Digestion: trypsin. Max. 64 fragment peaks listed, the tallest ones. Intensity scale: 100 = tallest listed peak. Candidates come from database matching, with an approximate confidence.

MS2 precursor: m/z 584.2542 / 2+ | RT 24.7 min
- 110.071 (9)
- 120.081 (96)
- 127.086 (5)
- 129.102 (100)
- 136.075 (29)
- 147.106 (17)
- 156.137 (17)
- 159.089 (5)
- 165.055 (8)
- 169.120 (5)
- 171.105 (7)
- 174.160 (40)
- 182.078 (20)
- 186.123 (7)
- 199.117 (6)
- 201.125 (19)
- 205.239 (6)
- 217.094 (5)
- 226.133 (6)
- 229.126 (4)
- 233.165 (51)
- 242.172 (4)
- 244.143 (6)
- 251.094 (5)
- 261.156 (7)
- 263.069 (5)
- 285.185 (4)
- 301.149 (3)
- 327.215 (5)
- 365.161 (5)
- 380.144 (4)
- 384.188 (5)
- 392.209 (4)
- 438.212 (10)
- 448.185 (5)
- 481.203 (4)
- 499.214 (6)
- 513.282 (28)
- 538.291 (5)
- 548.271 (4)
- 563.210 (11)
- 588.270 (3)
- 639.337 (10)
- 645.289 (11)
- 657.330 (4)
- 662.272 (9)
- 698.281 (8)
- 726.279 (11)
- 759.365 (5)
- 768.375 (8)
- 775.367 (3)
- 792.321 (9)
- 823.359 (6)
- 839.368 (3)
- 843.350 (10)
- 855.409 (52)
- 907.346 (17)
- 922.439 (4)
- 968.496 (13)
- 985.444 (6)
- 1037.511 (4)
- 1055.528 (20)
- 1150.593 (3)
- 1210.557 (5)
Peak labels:
y1 182.078
y4 588.270
y5 645.289
y6 792.321
y7 907.346
b2 261.156
b7 823.359
y7-CH4SO 843.350
b7-CH4SO 759.365
a2 233.165
int(GKD) 301.149
int(DM[Oxidation]GK) 448.185
F immonium 120.081
Y immonium 136.075
Proposed peptide: FLDM[Oxidation]GKDYY
Estimated confidence: 0.90
Close rivals: none
Modified residues: oxidation on M4
Chemical formula: C54H74N10O17S
Monoisotopic mass: 1166.4954 Da
Error: -1.3 ppm
Explained intensity: 33%
Bonds covered: 6 of 8
Measured neutral mass: 1166.494 Da
Cleavage: one end was not made by the enzyme
Order not fixed by the main ion series: F1-L2, K6-D7